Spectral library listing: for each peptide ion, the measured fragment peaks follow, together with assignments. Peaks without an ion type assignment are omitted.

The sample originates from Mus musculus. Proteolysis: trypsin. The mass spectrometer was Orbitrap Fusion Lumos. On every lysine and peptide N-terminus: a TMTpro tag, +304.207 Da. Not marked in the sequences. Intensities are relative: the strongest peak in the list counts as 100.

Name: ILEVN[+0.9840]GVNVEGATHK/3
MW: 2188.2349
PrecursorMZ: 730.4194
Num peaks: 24
110.071 20 imm H
186.123 11 internal-VN-CO
214.118 12 internal-VN
272.124 11 internal-VN[+0.9840]G
305.214 27 tag ion
386.167 12 internal-N[+0.9840]GVN
390.304 17 a1
418.298 60 b1
451.320 94 y1
531.382 38 b2
588.378 96 y2
660.425 100 b3
689.426 50 y3
759.493 72 b4
817.484 65 y5
874.520 28 b5
928.517 17 y6-H2O
931.542 66 b6
946.528 34 y6
1030.609 27 b7
1045.596 14 y7
1144.653 25 b8
1243.723 19 b9
1430.761 14 y11
Estimated confidence: 99%

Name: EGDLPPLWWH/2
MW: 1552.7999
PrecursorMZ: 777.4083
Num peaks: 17
110.071 22 imm H
156.076 70 y1
159.091 53 imm W
305.214 5 tag ion
308.196 7 internal-LPP
324.145 8 y2-H2O
342.155 26 y2
434.257 8 b1
494.275 6 internal-PPLW
528.234 6 y3
606.304 67 b3
691.392 6 a4
719.388 100 b4
816.440 28 b5
835.421 13 y6
998.581 7 a7
1026.573 30 b7
Estimated confidence: 99%